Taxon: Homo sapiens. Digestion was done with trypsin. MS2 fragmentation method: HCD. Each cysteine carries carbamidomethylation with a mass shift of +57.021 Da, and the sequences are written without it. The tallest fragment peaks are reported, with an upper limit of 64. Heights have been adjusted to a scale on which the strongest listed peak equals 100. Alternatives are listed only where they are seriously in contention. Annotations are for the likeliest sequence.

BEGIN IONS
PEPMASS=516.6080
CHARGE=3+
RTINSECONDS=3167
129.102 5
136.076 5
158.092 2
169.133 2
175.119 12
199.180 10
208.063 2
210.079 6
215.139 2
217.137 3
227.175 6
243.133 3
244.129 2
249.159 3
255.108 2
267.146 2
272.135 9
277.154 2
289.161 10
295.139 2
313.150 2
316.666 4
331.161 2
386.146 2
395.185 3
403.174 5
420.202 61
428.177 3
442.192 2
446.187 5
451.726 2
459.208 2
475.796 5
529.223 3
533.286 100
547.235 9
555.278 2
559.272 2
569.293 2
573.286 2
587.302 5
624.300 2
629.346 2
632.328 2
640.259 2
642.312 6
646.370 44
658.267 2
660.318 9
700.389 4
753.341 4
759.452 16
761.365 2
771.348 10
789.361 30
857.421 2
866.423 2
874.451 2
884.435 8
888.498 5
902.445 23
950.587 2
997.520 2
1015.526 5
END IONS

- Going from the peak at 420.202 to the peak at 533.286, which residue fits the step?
  The difference is 113.084, which corresponds to leucine or isoleucine (L/I), residue mass 113.084.

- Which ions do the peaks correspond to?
  175.119 y1 +R
289.161 y2 +N
420.202 y3 +M
533.286 y4 +L
267.146 y4++
646.370 y5 +L
759.452 y6 +L
888.498 y7 +E
331.161 b3 +DSK
446.187 b4 +D
547.235 b5 +T
660.318 b6 +L
789.361 b7 +E
395.185 b7++
902.445 b8 +L
451.726 b8++
1015.526 b9 +L
158.092 y1-NH3
272.135 y2-NH3
403.174 y3-NH3
629.346 y5-NH3
313.150 b3-H2O
428.177 b4-H2O
529.223 b5-H2O
642.312 b6-H2O
771.348 b7-H2O
884.435 b8-H2O
997.520 b9-H2O
632.328 a6
761.365 a7
874.451 a8
199.180 LL-CO internal
215.139 TL internal
227.175 LL internal
243.133 LE internal
244.129 KD internal
459.208 DTLE internal

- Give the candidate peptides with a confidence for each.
  1. DSKDTLELLLMNR, 0.98

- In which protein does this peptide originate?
  Ankyrin repeat domain-containing protein 49 (ANKRD49, Q8WVL7), residues 186 to 198.

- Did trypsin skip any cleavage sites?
  The peptide has 1, after K3.